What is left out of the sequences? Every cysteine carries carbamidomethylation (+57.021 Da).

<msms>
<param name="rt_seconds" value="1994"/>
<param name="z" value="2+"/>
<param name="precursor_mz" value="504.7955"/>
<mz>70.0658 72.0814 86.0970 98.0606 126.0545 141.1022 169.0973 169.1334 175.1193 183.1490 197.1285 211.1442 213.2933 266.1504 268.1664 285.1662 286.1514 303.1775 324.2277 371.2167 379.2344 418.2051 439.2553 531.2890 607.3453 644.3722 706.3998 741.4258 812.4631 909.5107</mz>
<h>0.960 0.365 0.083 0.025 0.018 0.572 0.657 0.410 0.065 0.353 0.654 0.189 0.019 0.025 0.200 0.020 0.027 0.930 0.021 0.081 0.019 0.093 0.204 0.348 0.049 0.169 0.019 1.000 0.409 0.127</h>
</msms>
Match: VPAPIIDQR
Reliability: 99%
PTMs: none
Formula: C45H77N13O13
Calculated mass: 1007.5764 Da
Error: +0.1 ppm
Matched intensity: 99%
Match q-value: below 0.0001
Precursor neutral mass: 1007.576 Da
Order not shown by the fragments: none
Peak assignments: 741.4258 y(6), 70.0658 imm. P, 303.1775 y(2), 169.0973 int PA, 197.1285 b(2), 141.1022 int PA-CO, 169.1334 a(2), 812.4631 y(7), 72.0814 imm. V, 183.1490 int PI-CO, 531.2890 y(4), 439.2553 int PIID, 268.1664 b(3), 211.1442 int PI, 644.3722 y(5), 909.5107 y(8), 418.2051 y(3), 86.0970 imm. L/I, 371.2167 y(6)^2+, 175.1193 y(1), 607.3453 int PAPIID, 286.1514 y(2)-NH3, 266.1504 y(4)^2+, 324.2277 int PII, 285.1662 y(2)-H2O, 379.2344 int PAPI

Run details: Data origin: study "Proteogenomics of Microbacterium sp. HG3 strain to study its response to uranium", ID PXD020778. This sample is of Microbacterium sp. origin. Experimental condition: strain: HG3. Digestion protease: trypsin. Instrument: Q Exactive HF.